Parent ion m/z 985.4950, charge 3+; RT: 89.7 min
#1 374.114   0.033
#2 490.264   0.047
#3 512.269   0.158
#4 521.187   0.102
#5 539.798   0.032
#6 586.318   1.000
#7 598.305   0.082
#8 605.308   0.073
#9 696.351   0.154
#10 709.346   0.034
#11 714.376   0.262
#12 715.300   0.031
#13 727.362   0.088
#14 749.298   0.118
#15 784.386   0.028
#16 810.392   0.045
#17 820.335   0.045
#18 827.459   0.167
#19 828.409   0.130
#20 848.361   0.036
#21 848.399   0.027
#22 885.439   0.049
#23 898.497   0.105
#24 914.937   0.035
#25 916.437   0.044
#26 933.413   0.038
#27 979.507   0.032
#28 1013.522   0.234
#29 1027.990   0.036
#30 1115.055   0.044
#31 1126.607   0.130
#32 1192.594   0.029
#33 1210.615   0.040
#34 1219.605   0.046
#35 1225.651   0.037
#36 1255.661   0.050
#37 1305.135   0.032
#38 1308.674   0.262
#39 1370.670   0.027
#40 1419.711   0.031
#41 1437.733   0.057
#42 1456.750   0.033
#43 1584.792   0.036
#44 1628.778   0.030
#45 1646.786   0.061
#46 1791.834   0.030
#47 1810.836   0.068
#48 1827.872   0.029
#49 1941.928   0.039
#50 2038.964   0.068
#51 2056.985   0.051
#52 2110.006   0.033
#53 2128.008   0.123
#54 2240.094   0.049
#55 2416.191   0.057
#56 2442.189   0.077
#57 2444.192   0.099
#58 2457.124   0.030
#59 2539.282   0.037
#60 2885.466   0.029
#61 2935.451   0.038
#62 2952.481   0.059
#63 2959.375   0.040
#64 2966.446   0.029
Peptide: ETPALSQTGPNLVFEDEIDALQPQVDK
Probability: 0.99
Elemental formula: C129H204N32O47 | Calculated mass: 2953.4557 Da | Measured neutral mass: 2953.463 Da
Peaks accounted for: y5+ at 586.32 | y6+ at 714.38 | y7+ at 827.46 | y8+ at 898.50 | y9+ at 1013.52 | y10+ at 1126.61 | y11+ at 1255.66 | y12+ at 1370.67 | y14+ at 1646.79 | b5+ at 512.27 | b7+ at 727.36 | b8+ at 828.41 | b9+ at 885.44 | b13+ at 1308.67 | b15+ at 1584.79 | b18+ at 1941.93 | b19+ at 2056.99 | b20+ at 2128.01 | y14-H2O+ at 1628.78 | b7-H2O+ at 709.35 | b8-H2O+ at 810.39 | b12-NH3+ at 1192.59 | b14-H2O+ at 1437.73 | b17-H2O+ at 1810.84 | b19-H2O+ at 2038.96 | b20-H2O+ at 2110.01 | FEDE internal at 521.19

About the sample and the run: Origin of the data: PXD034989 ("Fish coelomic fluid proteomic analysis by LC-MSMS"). Enzymatic digestion was performed using trypsin. Note that the instrument was timsTOF Pro.